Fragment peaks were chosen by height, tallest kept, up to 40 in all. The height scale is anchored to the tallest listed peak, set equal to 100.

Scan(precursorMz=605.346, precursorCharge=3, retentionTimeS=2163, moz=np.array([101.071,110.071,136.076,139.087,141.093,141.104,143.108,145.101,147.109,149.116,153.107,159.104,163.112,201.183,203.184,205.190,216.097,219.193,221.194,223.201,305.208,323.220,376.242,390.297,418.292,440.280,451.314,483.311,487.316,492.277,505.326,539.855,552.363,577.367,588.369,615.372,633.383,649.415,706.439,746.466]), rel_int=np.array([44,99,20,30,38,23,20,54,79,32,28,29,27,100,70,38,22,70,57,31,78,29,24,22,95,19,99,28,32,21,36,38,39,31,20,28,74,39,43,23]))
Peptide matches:
1. [iTRAQ8plex]-ISQLTNM[Oxidation]GPTK[iTRAQ8plex], 99%
Mods: an iTRAQ 8-plex tag on the N-terminus, oxidation on M7 and an iTRAQ 8-plex tag on K11
Elemental formula: C64[13C]14H136N20[15N]2O24S
Bonds covered: 8 of 10
Measured neutral mass: 1813.016 Da
Stretches of unproven order: T5-M7
Interpreted peaks:
101.071 imm Q
305.208 tag ion
390.297 a1
418.292 b1
451.314 y1
487.316 b2-H2O
505.326 b2
552.363 y2
615.372 b3-H2O
633.383 b3
649.415 y3
706.439 y4
746.466 b4

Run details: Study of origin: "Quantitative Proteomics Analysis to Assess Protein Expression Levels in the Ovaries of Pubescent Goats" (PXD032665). organism=Capra hircus. The sample: strain: Anhui white goat; material: ovary; itraq mix: prepubertal and pubertal ovaries. The digest was prepared with trypsin. What were the spectra measured on? Q Exactive HF.